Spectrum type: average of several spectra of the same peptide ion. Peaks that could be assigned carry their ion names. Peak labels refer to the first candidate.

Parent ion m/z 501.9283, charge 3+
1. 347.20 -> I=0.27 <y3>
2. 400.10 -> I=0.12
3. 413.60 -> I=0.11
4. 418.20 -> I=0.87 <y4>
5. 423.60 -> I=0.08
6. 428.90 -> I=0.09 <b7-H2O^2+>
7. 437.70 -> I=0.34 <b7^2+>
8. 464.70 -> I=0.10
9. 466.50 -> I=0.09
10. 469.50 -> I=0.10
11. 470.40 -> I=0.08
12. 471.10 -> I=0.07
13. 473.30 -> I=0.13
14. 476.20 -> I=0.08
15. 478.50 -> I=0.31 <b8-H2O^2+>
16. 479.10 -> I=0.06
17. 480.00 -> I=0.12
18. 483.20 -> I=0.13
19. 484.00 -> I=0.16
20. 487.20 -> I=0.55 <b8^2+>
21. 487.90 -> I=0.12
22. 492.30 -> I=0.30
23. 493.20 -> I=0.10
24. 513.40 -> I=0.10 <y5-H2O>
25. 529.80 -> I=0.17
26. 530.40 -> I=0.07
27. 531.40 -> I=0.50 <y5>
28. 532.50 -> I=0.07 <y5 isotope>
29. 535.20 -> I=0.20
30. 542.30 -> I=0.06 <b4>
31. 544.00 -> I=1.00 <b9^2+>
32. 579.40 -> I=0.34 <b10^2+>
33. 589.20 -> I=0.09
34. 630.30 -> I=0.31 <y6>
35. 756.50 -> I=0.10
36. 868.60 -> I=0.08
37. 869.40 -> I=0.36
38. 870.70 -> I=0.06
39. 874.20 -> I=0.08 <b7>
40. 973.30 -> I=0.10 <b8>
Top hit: FHQEGFQVLATAR (high, 99%)
Chemical formula: C68H102N20O19; Calculated monoisotopic mass: 1502.7630 Da; From protein: NADPH-dependent 1-acyldihydroxyacetone phosphate reductase (ayr1, Q09851); Residues: 25-37; Order taken from the database: F1-E4, G5-Q7, T11-R13

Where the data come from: The biological material was derived from Schizosaccharomyces pombe. Precursors were fragmented using CID. MS2 resolution: low (0.5 m/z tolerance).